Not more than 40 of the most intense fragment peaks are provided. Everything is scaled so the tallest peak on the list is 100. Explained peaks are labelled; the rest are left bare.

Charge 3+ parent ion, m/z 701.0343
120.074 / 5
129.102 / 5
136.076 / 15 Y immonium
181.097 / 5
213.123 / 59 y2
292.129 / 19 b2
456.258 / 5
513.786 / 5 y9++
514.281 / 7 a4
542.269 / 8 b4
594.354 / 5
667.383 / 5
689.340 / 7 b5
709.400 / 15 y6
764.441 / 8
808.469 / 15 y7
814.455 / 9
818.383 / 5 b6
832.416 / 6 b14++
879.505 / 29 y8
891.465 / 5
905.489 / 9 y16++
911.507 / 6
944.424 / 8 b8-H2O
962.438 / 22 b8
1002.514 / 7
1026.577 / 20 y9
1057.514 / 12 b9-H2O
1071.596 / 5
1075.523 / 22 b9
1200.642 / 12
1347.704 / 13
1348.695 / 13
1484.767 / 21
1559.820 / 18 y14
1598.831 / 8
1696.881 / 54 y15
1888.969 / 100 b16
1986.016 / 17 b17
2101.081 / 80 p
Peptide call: YQLHFEGSLFAVDRPKPP - 0.99
Modified residues: none
Monoisotopic mass: 2100.0793 Da
Error: +0.9 ppm
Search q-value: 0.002
Source protein: Natural cytotoxicity triggering receptor 1 (NCR1, O76036)
Residues: 58-75
Taxon: Homo sapiens
Stretches of unproven order: Y1-Q2, G7-S8, D13-R14, P15-K16

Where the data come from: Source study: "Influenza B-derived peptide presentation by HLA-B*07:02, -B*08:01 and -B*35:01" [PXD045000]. The biological source of the sample is Homo sapiens. Experimental condition: strain: C1R.B*07:02; material: B-lymphoblastoid cells; genotype: transfected with HLA-B*07:02; treatment: uninfected; extract: HLA class I peptides immunopurified with W6/32 antibody; fraction: pool 8. No enzymatic digestion preceded the measurement of these peptides. Instrument: Q Exactive.